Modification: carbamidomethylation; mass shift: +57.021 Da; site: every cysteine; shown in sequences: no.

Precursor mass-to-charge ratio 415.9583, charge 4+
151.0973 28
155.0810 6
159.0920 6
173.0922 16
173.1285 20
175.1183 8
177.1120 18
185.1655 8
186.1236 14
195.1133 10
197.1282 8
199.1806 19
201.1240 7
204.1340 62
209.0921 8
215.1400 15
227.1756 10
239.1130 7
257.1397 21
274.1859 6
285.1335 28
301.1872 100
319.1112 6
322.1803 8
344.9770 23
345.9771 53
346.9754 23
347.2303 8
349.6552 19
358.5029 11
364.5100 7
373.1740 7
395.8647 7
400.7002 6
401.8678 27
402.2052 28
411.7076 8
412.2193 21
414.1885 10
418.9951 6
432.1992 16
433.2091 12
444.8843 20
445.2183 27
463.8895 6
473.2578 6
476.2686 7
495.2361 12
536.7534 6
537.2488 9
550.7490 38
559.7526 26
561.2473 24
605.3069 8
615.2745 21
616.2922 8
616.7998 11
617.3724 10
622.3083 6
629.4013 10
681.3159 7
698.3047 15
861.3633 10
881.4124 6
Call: HFFEHYKELEPGK (confidence 0.99)
Calculated mass: 1659.8045 Da; Source protein: Inorganic pyrophosphatase (ppa, O67501); Species: Aquifex aeolicus; Order taken from the database: H1-F2, G12-K13
Labelled peaks:
151.0973 28 y3++
155.0810 6 internal PG
159.0920 6 ?
173.0922 16 ?
173.1285 20 ?
175.1183 8 ?
177.1120 18 ?
185.1655 8 ?
186.1236 14 y2-H2O
195.1133 10 ?
197.1282 8 ?
199.1806 19 ?
201.1240 7 ?
204.1340 62 y2
209.0921 8 ?
215.1400 15 ?
227.1756 10 ?
239.1130 7 ?
257.1397 21 a2
274.1859 6 ?
285.1335 28 b2
301.1872 100 y3
319.1112 6 ?
322.1803 8 ?
344.9770 23 ?
345.9771 53 ?
346.9754 23 ?
347.2303 8 ?
349.6552 19 b5++
358.5029 11 ?
364.5100 7 ?
373.1740 7 ?
395.8647 7 ?
400.7002 6 ?
401.8678 27 ?
402.2052 28 ?
411.7076 8 precursor-NH3++++
412.2193 21 y4-H2O
414.1885 10 b3-H2O
418.9951 6 ?
432.1992 16 b3
433.2091 12 ?
444.8843 20 ?
445.2183 27 ?
463.8895 6 ?
473.2578 6 y8-H2O++
476.2686 7 ?
495.2361 12 b7++
536.7534 6 ?
537.2488 9 ?
550.7490 38 b8-H2O++
559.7526 26 b8++
561.2473 24 b4
605.3069 8 ?
615.2745 21 ?
616.2922 8 b9++
616.7998 11 b9++ iso1
617.3724 10 ?
622.3083 6 ?
629.4013 10 ?
681.3159 7 ?
698.3047 15 b5
861.3633 10 b6
881.4124 6 ?

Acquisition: Biological source: Aquifex aeolicus. Recorded for this sample: strain: VF5; material: cells; medium: SME mineral medium with H2/CO2 and thiosulfate; time: late exponential phase; extract: soluble fraction. Protein cleavage by trypsin. The peptide ions were fragmented by HCD; the mass spectrometer was Q Exactive.